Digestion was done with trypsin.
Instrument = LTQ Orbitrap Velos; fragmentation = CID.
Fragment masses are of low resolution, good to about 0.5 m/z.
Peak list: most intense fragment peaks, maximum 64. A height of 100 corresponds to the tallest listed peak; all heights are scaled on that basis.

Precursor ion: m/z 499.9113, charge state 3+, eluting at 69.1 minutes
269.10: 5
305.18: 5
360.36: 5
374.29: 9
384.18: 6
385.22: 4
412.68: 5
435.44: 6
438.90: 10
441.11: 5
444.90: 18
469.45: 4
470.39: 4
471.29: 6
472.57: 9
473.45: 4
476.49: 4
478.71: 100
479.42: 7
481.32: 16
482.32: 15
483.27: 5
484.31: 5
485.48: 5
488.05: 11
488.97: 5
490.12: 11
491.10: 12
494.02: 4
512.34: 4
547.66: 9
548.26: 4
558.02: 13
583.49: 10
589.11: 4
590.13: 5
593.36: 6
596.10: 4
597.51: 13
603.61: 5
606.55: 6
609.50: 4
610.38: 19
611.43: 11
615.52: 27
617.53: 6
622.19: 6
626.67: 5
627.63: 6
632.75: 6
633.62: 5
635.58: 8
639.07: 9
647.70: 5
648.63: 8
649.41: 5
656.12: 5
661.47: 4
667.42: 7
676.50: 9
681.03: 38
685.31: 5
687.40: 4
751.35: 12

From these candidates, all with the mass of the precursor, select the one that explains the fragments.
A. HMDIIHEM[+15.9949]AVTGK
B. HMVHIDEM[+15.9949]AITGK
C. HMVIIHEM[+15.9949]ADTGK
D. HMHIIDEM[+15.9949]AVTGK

A

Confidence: 0.99
Ion assignments: y12++ (681.03), y11++ (615.52), b5 (610.38), y8++ (444.90), b10++ (597.51), y10++ (558.02), y7 (751.35), b7++ (438.90), b6++ (374.29), b11-H2O++ (639.07), b9++ (547.66), b12++ (676.50), b3 (384.18), b2 (269.10), y3 (305.18)